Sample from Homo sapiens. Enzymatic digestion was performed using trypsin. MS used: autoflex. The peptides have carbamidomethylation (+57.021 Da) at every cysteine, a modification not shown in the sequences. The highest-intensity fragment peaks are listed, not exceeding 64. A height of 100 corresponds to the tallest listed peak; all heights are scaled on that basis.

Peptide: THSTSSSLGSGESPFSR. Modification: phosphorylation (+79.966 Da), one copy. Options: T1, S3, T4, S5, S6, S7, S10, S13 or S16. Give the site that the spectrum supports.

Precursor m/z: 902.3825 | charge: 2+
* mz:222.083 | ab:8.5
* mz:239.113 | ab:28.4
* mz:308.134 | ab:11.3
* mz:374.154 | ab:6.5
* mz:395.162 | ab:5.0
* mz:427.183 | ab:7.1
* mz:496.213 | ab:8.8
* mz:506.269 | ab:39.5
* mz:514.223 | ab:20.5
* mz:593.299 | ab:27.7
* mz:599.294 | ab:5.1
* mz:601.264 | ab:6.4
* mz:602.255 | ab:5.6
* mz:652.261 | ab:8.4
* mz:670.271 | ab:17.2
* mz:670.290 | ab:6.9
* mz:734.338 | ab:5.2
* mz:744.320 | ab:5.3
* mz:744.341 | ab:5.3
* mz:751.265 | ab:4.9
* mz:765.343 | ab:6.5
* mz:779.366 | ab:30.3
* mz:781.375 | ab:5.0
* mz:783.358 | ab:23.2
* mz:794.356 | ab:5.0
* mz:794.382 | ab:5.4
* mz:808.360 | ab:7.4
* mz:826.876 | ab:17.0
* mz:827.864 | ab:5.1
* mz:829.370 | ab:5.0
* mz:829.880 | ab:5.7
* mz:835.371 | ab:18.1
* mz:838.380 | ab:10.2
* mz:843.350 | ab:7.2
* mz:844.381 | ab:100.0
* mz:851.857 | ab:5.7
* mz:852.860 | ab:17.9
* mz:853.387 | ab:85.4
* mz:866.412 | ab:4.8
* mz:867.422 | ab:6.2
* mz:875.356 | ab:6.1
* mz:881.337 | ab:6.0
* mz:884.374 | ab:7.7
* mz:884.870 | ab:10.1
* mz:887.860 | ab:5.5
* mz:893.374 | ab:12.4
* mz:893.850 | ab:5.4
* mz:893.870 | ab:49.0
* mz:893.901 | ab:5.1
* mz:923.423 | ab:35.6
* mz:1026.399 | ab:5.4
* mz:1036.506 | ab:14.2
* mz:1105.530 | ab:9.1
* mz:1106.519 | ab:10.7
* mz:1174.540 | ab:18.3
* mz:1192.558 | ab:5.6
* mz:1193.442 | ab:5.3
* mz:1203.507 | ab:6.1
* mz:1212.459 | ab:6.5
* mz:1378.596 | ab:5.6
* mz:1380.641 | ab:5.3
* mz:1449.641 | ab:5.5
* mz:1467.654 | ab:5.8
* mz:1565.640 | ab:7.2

The assignment to S7 agrees with b6 at 601.264, y11^2 at 602.255 and y11 at 1203.507, while the assignment to S6 does not. The observation of b5 at 514.223, b6 at 601.264 and y11 at 1203.507 is consistent with S7 and inconsistent with S5. A modification at S7 accounts for b5 at 514.223, b6 at 601.264 and y11 at 1203.507, whereas one at T4 does not. The modification sits at S7, so the peptide is THSTSSS(+79.97)LGSGESPFSR.

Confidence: strong, 95%
Fragment assignments: parent-H3PO4^2 (853.387); parent-NH3^2 (893.870); y4 (506.269); y9 (923.423); y7 (779.366); b2 (239.113); y5 (593.299); b8-H3PO4 (783.358); b5 (514.223); b7-H3PO4 (670.271); y10 (1036.506); parent-H2O^2 (893.374); b3-H2O (308.134); y11-H3PO4 (1105.530); b5-H2O (496.213); y15 (1565.640); y16-NH3^2 (843.350); b6 (601.264); y11 (1203.507); b8 (881.337); y15-H3PO4 (1467.654); y16^2 (851.857); y11^2 (602.255); y12-H3PO4 (1192.558); b12-H2O (1193.442); y14-H3PO4 (1380.641); y15-H3PO4^2 (734.338); y8 (866.412)